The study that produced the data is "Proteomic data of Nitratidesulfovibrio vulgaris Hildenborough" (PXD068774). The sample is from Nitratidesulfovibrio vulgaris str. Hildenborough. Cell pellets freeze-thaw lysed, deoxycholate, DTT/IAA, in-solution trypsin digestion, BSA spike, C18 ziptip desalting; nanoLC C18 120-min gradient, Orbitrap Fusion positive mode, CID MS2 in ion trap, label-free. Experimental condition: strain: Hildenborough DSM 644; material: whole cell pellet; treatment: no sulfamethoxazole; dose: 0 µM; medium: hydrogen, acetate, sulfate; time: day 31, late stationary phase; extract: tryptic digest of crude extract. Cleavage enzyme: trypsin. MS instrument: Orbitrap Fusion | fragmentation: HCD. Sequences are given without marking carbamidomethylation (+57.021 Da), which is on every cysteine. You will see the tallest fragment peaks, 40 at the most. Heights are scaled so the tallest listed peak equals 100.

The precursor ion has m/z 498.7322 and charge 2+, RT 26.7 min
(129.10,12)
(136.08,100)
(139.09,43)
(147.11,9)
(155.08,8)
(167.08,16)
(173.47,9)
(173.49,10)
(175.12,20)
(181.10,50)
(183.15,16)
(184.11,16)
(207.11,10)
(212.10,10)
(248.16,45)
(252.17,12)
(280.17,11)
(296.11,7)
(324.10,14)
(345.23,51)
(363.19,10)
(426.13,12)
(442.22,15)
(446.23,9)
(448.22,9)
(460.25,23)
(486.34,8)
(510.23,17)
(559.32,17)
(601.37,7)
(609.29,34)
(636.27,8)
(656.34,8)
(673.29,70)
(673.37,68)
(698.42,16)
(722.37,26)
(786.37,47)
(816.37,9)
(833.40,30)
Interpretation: YCNVDGIR, 0.99
Mods: only the fixed ones; Chemical formula: C41H65N13O14S; Theoretical neutral mass: 995.4495 Da; Mass error: +0.4 ppm; Backbone bonds with an ion: 6 of 7; Protein's organism: Nitratidesulfovibrio vulgaris
Labelled peaks: imm Y 136.08; y1 175.12; y5²⁺ 280.17; a2 296.11; b2 324.10; y3 345.23; y4 460.25; y5 559.32; y6-NH3 656.34; y6 673.37; y7-NH3 816.37; y7 833.40